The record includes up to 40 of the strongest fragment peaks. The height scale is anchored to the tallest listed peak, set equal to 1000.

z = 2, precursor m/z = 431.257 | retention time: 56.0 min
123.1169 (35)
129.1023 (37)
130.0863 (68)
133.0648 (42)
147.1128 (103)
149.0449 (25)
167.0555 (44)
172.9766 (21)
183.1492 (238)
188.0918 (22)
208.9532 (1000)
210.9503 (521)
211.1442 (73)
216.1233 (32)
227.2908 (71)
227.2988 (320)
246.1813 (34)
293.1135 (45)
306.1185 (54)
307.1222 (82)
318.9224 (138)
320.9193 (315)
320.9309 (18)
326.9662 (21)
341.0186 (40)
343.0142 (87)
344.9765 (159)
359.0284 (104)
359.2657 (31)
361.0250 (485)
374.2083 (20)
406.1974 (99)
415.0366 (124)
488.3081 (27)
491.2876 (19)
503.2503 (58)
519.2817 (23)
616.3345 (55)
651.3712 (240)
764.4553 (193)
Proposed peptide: PLYELVK (confident, 99%)
Mods: none; Elemental formula: C42H68N8O11; Share of listed intensity explained: 25%; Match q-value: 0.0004; Taxon: Homo sapiens; Measured neutral mass: 860.499 Da; Stretches of unproven order: none
Peak labels: y1-H2O 129.1023, y1-NH3 130.0863, y1 147.1128, a2 183.1492, b2 211.1442, y2 246.1813, y3 359.2657, b3 374.2083, int. LYE 406.1974, y4 488.3081, b4 503.2503, int. LYEL 519.2817, b5 616.3345, y5 651.3712, y6 764.4553

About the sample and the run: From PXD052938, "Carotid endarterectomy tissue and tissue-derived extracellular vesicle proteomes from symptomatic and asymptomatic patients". The sample analysed here came from Homo sapiens. Digested with trypsin. Note that the data were acquired on Orbitrap Exploris 480 with HCD fragmentation.